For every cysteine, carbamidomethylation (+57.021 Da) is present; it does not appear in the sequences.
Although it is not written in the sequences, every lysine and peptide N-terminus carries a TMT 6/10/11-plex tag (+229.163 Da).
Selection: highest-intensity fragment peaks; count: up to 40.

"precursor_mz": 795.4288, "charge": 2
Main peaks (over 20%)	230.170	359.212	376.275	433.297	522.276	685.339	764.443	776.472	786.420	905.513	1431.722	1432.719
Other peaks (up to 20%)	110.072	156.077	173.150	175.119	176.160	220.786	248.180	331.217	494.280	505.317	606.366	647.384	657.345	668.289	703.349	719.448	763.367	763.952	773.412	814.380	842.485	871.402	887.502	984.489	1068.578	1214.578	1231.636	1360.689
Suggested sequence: EYYEGLTEK (prob. 99%)
PTMs: only the fixed ones
Formula: C67[13C]8H114N12[15N]2O23
Share of listed intensity explained: 60%
Cleavages seen: 8 of 8
From protein: sulfate adenylyltransferase (sat, A0A6P1ZKR7)
Position in protein: 405-413
Annotated peaks: {"376.275": "y1", "505.317": "y2", "606.366": "y3", "719.448": "y4", "776.472": "y5", "905.513": "y6", "1068.578": "y7", "1231.636": "y8", "359.212": "b1", "522.276": "b2", "685.339": "b3", "814.380": "b4", "871.402": "b5", "984.489": "b6", "1214.578": "b8", "887.502": "y6-H2O", "331.217": "a1", "494.280": "a2", "657.345": "a3", "786.420": "precursor-H2O++", "230.170": "whole tag"}

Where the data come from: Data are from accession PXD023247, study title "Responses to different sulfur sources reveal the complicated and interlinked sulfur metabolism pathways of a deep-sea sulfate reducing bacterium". Species of origin: Oceanidesulfovibrio marinus. Cleaved with trypsin. Instrument and fragmentation method: Q Exactive Plus, HCD.